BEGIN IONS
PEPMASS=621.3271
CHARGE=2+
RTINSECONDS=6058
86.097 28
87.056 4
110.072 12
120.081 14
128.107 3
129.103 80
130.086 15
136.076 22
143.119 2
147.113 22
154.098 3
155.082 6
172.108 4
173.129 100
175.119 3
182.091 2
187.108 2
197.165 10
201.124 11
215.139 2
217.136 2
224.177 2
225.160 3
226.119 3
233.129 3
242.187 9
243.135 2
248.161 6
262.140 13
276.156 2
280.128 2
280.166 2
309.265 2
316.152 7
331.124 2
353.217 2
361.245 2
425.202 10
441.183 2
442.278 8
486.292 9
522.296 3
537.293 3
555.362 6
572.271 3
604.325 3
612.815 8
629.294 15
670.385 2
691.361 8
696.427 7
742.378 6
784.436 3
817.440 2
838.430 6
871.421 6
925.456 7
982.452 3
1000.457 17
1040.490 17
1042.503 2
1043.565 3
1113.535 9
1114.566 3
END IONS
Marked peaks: {"imm. L/I": 86.097, "imm. F": 120.081, "y(1)-H2O": 129.103, "y(1)-NH3": 130.086, "imm. Y": 136.076, "y(1)": 147.113, "b(2)-H2O": 224.177, "b(2)-NH3": 225.160, "b(2)": 242.187, "y(2)": 262.140, "b(3)-H2O": 353.217, "y(3)": 425.202, "y(4)": 572.271, "p-NH3(2+)": 612.815, "y(5)": 629.294, "b(6)": 670.385, "y(6)": 742.378, "b(7)": 817.440, "y(7)": 871.421, "y(8)-H2O": 982.452, "y(8)": 1000.457, "y(9)": 1113.535}
Best candidate: KLEELGFYDK (99%)
Chemical formula: C58H88N12O18
Theoretical neutral mass: 1240.6340 Da
Bond coverage: 9 of 9
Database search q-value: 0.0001
Residues whose order the peaks leave open: none

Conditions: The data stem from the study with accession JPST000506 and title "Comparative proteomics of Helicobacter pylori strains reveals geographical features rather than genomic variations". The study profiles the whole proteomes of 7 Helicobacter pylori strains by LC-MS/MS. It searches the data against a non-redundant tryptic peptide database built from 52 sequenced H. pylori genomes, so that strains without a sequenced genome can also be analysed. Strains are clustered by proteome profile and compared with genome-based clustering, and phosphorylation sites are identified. Sample details: organism: Helicobacter pylori. Protease for the digest: trypsin.